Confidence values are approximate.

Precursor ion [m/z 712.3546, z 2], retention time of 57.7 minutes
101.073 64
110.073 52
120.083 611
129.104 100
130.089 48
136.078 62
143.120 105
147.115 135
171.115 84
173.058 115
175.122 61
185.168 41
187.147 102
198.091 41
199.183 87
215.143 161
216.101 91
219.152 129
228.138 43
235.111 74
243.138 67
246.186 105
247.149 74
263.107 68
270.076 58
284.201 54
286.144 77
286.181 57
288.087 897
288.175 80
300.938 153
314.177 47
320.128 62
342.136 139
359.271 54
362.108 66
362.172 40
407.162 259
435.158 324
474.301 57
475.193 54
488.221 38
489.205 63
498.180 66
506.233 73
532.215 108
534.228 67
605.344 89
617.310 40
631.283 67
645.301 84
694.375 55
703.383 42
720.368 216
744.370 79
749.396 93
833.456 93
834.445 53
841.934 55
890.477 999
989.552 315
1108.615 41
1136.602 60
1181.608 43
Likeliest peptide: N[Deamidated]GDFVGIDMDIVK
Assignment confidence: very high, 98%
Runners-up: n/a
PTMs: deamidation on N1 | Calculated monoisotopic mass: 1422.6701 Da | Cleavages seen: 11 of 12 | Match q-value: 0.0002 | Neutral mass: 1422.695 Da | Order taken from the database: N1-G2
Peak labels:
101.073 64 unknown
110.073 52 unknown
120.083 611 F immonium
129.104 100 y1-H2O
130.089 48 y1-NH3
136.078 62 unknown
143.120 105 int. GI-CO
147.115 135 y1
171.115 84 int. GI
173.058 115 b2
175.122 61 unknown
185.168 41 unknown
187.147 102 unknown
198.091 41 unknown
199.183 87 unknown
215.143 161 unknown
216.101 91 unknown
219.152 129 int. FV-CO
228.138 43 unknown
235.111 74 int. DF-CO
243.138 67 unknown
246.186 105 y2
247.149 74 int. FV
263.107 68 int. DF
270.076 58 b3-H2O
284.201 54 unknown
286.144 77 int. GID
286.181 57 unknown
288.087 897 b3
288.175 80 unknown
300.938 153 unknown
314.177 47 unknown
320.128 62 int. GDF
342.136 139 unknown
359.271 54 y3
362.108 66 int. DMD
362.172 40 unknown
407.162 259 a4
435.158 324 b4
474.301 57 y4
475.193 54 int. IDMD
488.221 38 unknown
489.205 63 unknown
498.180 66 unknown
506.233 73 a5
532.215 108 unknown
534.228 67 b5
605.344 89 y5
617.310 40 unknown
631.283 67 unknown
645.301 84 unknown
694.375 55 unknown
703.383 42 unknown
720.368 216 y6
744.370 79 unknown
749.396 93 unknown
833.456 93 y7
834.445 53 unknown
841.934 55 unknown
890.477 999 y8
989.552 315 y9
1108.615 41 unknown
1136.602 60 unknown
1181.608 43 unknown

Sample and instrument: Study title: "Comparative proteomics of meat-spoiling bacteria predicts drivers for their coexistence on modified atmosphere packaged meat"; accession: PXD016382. Recorded for this sample: material: bacterial cells; medium: meat simulation medium; time: exponential growth phase. The digesting enzyme was trypsin. Measured on Q Exactive HF-X (HCD).